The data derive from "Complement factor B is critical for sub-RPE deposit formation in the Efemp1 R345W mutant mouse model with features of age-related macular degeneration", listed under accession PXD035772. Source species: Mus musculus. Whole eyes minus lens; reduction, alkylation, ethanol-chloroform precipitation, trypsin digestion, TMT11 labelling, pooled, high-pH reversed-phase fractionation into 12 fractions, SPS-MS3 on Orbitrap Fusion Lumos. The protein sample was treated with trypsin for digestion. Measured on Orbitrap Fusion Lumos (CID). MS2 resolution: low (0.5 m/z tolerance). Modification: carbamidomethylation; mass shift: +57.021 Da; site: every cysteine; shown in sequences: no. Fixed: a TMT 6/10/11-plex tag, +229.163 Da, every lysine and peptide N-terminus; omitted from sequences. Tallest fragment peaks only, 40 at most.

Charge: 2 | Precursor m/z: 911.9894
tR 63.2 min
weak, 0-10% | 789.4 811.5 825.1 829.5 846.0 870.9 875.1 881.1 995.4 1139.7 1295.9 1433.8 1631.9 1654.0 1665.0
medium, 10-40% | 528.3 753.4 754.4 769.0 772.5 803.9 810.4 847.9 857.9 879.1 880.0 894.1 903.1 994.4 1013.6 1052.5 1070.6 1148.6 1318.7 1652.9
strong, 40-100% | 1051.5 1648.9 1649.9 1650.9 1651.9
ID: GPSGPQGPSGP(+15.99)P(+15.99)GP(+15.99)K (less likely, 35%)
Neutral mass: 1821.964 Da
Interpreted peaks: 1051.5: b10, 810.4: b7, 753.4: b6, 994.4: b9, 769.0: y14++, 528.3: b4, 903.1: p-H2O++, 1013.6: y8, 772.5: y5, 1070.6: y9, 1295.9: y11, 829.5: y6, 995.4: b9 iso1, 811.5: b7 iso1